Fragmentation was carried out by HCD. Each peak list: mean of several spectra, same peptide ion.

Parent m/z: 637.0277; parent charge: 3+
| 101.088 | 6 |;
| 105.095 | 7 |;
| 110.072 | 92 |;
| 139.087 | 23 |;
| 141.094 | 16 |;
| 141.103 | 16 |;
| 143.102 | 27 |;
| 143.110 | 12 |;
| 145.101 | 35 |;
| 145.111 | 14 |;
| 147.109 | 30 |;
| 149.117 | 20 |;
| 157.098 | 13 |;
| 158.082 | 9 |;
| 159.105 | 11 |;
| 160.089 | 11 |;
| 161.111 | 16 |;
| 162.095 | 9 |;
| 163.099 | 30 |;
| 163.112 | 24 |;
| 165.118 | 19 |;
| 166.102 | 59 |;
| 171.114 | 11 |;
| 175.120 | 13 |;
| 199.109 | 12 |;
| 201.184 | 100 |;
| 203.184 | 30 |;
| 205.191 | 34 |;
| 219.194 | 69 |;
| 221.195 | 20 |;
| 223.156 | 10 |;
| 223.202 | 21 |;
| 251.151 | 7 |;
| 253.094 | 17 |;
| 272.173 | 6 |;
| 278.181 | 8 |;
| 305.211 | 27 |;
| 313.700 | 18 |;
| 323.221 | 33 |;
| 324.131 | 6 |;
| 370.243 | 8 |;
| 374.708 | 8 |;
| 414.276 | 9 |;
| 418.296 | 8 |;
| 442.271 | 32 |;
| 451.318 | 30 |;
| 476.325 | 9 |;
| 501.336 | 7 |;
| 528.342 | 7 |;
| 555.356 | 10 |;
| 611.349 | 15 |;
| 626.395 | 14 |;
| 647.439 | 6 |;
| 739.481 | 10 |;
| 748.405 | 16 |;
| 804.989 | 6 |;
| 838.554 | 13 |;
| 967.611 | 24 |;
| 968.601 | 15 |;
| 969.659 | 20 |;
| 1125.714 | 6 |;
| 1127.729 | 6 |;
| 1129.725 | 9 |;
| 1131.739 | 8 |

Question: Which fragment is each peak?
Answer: 110.072 Imm-H; 278.181 b2^2; 305.211 tag ion; 313.700 b3^2; 324.131 int AHD; 370.243 b4^2; 374.708 y3^2; 414.276 a1; 442.271 b1; 451.318 y1; 555.356 b2; 611.349 y2; 626.395 b3; 739.481 b4; 748.405 y3; 838.554 b5

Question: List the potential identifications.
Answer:
- [+304.2054]-HIALVAHDHC[+57.0215]K[+304.2054] [99%]

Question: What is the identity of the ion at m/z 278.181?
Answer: m/z 278.181 corresponds to b2^2, i.e. the first 2 residues (HI), charge 2+.

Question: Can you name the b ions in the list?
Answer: b1, b2, b3, b4 and b5.

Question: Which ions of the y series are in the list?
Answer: y1, y2 and y3.

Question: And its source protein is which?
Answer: Methylglyoxal synthase (mgsA, P0A731), residues 13 to 23.